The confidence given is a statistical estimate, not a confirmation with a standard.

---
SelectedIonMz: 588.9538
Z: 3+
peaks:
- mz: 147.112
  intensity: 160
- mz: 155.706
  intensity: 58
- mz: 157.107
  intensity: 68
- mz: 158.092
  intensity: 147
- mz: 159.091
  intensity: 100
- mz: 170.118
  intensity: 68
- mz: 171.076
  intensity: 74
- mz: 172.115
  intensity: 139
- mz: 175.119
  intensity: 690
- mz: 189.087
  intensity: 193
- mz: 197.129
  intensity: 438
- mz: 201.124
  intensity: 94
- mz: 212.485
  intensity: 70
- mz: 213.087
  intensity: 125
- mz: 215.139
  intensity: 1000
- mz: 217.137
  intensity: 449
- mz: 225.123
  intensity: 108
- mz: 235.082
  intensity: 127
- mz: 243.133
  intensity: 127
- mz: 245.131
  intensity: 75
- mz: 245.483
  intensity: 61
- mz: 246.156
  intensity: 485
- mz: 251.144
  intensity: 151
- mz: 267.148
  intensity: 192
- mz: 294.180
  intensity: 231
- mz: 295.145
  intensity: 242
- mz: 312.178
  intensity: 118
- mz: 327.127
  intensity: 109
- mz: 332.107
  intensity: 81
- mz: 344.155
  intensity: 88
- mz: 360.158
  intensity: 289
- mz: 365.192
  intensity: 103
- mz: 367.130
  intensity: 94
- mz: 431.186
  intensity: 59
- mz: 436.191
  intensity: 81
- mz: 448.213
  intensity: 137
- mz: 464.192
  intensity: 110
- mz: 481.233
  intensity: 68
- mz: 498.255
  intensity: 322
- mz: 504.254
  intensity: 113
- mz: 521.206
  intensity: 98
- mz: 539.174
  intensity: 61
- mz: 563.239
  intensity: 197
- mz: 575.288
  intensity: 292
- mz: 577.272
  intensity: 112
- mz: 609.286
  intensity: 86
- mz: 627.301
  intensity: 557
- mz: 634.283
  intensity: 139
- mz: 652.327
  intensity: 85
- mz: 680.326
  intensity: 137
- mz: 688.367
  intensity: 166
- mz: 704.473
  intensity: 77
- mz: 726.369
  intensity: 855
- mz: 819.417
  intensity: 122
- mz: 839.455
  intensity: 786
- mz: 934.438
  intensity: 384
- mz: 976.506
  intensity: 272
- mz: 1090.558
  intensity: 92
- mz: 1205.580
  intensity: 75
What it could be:
* ELYGPDNHLVEWHR (prob. 99%)
PTMs: none; Calculated mass: 1763.8380 Da; Precursor error: +0.9 ppm; Share of listed intensity explained: 51%; Cleavages seen: 11 of 13; Protein: SWI/SNF-related matrix-associated actin-dependent regulator of chromatin subfamily D member 2 (SMARCD2, Q92925); Protein's organism: Homo sapiens; Neutral mass: 1763.840 Da; Stretches of unproven order: E1-L2, G4-P5
Ion assignments: a2 = 215.14, y5 = 726.37, y6 = 839.46, y1 = 175.12, y4 = 627.30, y3 = 498.26, y7 = 976.51, y1-17 = 158.09, y11(2+) = 680.33, b2 = 243.13, int PD = 213.09, y2 = 312.18, int PDNHL = 577.27, int PDNH = 464.19, int PDN = 327.13, b2-18 = 225.12, int NHL = 365.19, immonium W = 159.09, y8 = 1090.56, y4-18 = 609.29, y9 = 1205.58, y1-18 = 157.11, y3-17 = 481.23

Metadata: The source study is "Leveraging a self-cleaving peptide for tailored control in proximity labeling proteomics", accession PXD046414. Taxon: Homo sapiens. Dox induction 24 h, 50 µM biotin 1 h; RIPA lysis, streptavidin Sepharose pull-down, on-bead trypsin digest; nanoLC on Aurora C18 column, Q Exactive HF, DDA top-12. Conditions of this sample: material: cells; extract: streptavidin pull-down of biotinylated proteins. Protein digestion was performed with trypsin. The instrument was Q Exactive HF. Note that fragments of known charge are reported as if singly charged.